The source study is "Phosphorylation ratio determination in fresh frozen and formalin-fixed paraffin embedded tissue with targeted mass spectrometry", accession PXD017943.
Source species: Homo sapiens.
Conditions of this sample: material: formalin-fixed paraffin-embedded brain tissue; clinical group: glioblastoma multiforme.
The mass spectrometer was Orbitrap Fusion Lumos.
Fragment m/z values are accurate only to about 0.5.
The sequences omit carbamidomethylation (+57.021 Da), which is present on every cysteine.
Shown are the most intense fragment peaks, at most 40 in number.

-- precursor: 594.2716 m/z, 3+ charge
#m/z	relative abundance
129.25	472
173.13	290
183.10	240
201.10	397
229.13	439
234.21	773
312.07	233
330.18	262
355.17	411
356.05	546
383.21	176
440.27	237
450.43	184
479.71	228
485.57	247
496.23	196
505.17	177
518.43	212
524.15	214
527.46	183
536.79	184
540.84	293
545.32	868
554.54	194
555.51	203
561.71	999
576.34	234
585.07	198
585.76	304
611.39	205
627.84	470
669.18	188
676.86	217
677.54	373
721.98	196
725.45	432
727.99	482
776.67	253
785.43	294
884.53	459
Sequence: LDTVLEKS(ph)EEHADSK [0.90]; alternatively LDTVLEKSEEHADS(ph)K [0.10]
These differ only in where the modification sits.
Mods: phosphorylation on S8 | Molecular formula: C71H118N19O32P | Monoisotopic mass: 1779.7928 Da | Explained intensity: 47% | Cleavages seen: 4 of 14 | From protein: Microtubule-associated protein 2 (MAP2, P11137) | Measured neutral mass: 1779.793 Da
Fragment ions under the best match: y_2 = 234.21 | y_11^2+ = 676.86 | y_13^2+ = 776.67 | y_13^3+ = 518.43 | b_2 = 229.13 | b_3 = 330.18 | y_1-18 = 129.25 | y_10-18^2+ = 611.39 | y_11-98^2+ = 627.84 | y_13-98^2+ = 727.99 | y_14-98^2+ = 785.43 | b_3-18 = 312.07 | b_13-98^2+ = 725.45 | a_2 = 201.10 | p-98^3+ = 561.71